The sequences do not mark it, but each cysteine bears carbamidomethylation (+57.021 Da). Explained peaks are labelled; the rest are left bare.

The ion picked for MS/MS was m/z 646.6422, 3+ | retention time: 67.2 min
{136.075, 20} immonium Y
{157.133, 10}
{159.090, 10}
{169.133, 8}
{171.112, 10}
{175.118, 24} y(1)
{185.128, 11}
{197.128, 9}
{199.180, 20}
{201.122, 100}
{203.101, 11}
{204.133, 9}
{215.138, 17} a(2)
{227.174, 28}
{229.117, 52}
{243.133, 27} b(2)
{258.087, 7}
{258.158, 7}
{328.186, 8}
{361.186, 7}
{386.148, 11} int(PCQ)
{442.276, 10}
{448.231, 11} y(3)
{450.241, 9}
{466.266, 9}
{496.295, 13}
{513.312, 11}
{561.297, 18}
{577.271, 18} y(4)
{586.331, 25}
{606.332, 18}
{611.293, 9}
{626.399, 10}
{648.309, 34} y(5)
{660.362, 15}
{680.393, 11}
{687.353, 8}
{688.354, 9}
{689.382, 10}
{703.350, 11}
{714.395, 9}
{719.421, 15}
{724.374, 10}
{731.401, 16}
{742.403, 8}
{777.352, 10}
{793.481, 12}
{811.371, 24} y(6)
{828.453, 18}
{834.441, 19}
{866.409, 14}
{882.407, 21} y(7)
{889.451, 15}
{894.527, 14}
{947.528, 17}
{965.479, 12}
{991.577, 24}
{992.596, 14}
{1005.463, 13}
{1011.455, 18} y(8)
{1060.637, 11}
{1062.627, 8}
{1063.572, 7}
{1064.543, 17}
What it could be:
#1 LEVPCQSLEAYAELCR (0.99)
Formula: C82H132N22O28S2
Backbone bonds with an ion: 8 of 15
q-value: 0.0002
Source protein: Mucin-5B (MUC5B, Q9HC84)
Location: 5324-5339
Precursor neutral mass: 1936.905 Da
Stretches of unproven order: L1-E2, V3-L8, L14-C15

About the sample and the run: Taxonomy: Homo sapiens. Recorded for this sample: material: saliva. Digested with trypsin. Spectra were acquired by HCD fragmentation; the instrument was Q Exactive.